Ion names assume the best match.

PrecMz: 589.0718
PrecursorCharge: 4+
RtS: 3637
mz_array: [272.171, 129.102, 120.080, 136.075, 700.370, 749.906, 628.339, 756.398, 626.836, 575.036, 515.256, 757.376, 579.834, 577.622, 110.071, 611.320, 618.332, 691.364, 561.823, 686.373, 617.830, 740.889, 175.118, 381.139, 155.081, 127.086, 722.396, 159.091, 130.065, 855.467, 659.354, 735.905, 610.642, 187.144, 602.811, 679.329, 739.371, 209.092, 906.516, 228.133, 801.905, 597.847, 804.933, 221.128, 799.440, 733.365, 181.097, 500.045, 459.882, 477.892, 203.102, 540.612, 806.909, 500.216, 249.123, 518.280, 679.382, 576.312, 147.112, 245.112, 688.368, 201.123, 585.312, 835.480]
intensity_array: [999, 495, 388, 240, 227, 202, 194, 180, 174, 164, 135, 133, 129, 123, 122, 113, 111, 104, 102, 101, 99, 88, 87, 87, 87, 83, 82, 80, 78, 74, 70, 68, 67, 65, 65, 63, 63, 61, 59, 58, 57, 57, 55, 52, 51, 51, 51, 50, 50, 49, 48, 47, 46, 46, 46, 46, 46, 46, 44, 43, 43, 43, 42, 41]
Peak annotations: 175.118 (y1 +R); 272.171 (y2 +P); 515.256 (y4 +QD); 628.339 (y5 +L); 756.398 (y6 +Q); 855.467 (y7 +V); 576.312 (b9++); 626.836 (b10++ +T); 700.370 (b11++ +F); 749.906 (b12++ +V); 799.440 (b13++ +V); 611.320 (y5-NH3); 739.371 (y6-NH3); 617.830 (b10-H2O++); 691.364 (b11-H2O++); 221.128 (int. TF-CO); 228.133 (int. VQ); 249.123 (int. TF); 110.071 (imm. H); 120.080 (imm. F); 136.075 (imm. Y); 618.332 (b10-H2O++ 13C)
Sequences that fit:
#1 [Gln->pyro-Glu]-QKKEIHLYQTFVVQLQDPR - secure
Modifications: cyclisation to pyroglutamate on the N-terminus
Chemical formula: C108H169N29O30
Theoretical neutral mass: 2352.2590 Da
Explained intensity: 53%
Bonds covered: 9 of 18
From protein: Cytokine receptor common subunit gamma (IL2RG, P31785)
Species: Homo sapiens
Residues the ladder does not order: Q1-Q9, Q16-D17

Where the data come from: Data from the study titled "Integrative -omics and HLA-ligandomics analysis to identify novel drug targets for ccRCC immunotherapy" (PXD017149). The sample originates from Homo sapiens. Conditions of this sample: material: tumor tissue; clinical group: clear cell renal cell carcinoma; extract: HLA class II peptides (Tü39 and L243 immunoprecipitation). Protease treatment was omitted before the peptides were measured. Acquisition details: instrument LTQ Orbitrap, fragmentation HCD.